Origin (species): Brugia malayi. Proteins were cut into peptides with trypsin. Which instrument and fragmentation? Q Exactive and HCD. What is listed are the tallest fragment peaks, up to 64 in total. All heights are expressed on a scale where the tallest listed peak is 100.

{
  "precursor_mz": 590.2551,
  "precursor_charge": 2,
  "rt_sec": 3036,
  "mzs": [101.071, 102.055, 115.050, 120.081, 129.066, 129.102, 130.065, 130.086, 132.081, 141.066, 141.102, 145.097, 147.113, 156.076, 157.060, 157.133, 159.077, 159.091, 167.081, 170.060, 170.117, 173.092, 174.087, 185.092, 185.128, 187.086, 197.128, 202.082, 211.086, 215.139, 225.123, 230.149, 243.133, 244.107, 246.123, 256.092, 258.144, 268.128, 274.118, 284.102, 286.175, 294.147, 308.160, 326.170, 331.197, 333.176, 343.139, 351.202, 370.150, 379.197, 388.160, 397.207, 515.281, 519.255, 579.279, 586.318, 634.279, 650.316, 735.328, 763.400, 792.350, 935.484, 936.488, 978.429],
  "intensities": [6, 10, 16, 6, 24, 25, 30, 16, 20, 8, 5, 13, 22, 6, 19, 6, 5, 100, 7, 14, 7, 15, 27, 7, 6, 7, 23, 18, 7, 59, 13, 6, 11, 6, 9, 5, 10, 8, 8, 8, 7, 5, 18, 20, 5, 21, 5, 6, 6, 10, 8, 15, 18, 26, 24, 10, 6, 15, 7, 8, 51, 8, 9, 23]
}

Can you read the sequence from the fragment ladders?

The neutral mass of the precursor (m/z 590.2551, 2+) is 1178.496 Da.

The y ladder begins at 19.018 (water plus a proton) and is read from the C-terminus:
y1 147.113: +128.095 = K
y 333.176: +186.063 = maybe W, or A + D, or E + G; order not shown
y 519.255: +186.079 = W
y 634.279: +115.024 = D
y 735.328: +101.049 = T
y 792.350: +57.022 = G
y 978.429: +186.079 = W
The gap from the last y ion to the whole peptide (MH+) is 201.07, which corresponds to maybe N + S; order not shown

With a proton (1.007) as the starting point, the b ladder from the N-terminus reads:
b2 202.082: +201.075 = maybe N + S; order not shown
b3 388.160: +186.078 = W

The steps fix <gap 201.075>WGTDW<gap 186.063>K, where a mass stands for residues that they leave open.

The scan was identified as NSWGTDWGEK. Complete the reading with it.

201.075: NS, 201.075 by calculation
186.063: GE, 186.064 by calculation
Whole peptide: calculated 1178.499 Da, measured 1178.496.

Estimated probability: 99%
Peaks accounted for:
* 102.055 = imm(E)
* 129.102 = y1-H2O
* 130.086 = y1-NH3
* 147.113 = y1
* 159.091 = imm(W)
* 174.087 = a2
* 202.082 = b2
* 258.144 = y2-H2O
* 333.176 = y3
* 370.150 = b3-H2O
* 388.160 = b3
* 519.255 = y4
* 634.279 = y5
* 735.328 = y6
* 792.350 = y7
* 978.429 = y8
Another precursor seems to contribute: EITALAPSTM[+15.9949]K, 2+, precursor 589.31. Ions: b2 243.133, y2 294.147, y5 579.279, y6 650.316, y7 763.400, y9 935.484